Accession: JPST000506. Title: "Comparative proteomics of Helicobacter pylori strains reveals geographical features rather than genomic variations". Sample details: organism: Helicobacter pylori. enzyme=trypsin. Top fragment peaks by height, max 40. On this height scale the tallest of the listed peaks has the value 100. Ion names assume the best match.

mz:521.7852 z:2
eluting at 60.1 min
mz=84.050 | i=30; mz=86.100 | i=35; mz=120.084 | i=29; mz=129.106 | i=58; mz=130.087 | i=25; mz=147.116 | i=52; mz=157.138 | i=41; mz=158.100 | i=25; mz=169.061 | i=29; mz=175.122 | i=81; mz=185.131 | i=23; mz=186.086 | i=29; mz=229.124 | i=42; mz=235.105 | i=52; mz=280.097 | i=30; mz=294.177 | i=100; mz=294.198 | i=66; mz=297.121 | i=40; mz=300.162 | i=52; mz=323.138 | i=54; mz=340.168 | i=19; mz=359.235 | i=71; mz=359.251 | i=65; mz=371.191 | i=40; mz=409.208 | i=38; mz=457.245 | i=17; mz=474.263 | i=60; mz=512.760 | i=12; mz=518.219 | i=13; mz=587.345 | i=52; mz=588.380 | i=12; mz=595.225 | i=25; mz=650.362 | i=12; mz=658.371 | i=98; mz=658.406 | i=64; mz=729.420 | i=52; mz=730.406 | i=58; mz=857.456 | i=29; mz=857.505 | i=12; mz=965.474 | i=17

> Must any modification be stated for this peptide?
No, there is none to report.

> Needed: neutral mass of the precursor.
It is 1041.556 Da, since (m/z − 1.00728) × 2 gives that value.

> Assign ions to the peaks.
359.235 = y3; 474.263 = y4; 587.345 = y5; 294.177 = y5++; 729.420 = y7; 186.086 = b2; 169.061 = b2-NH3; 297.121 = b3-NH3; 371.191 = AAID internal

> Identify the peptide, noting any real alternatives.
#1 ANQAAIDALR (0.99)

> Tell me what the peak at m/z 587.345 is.
m/z 587.345: y5, the last 5 residues (IDALR), charge 1+.

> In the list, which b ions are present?
b2.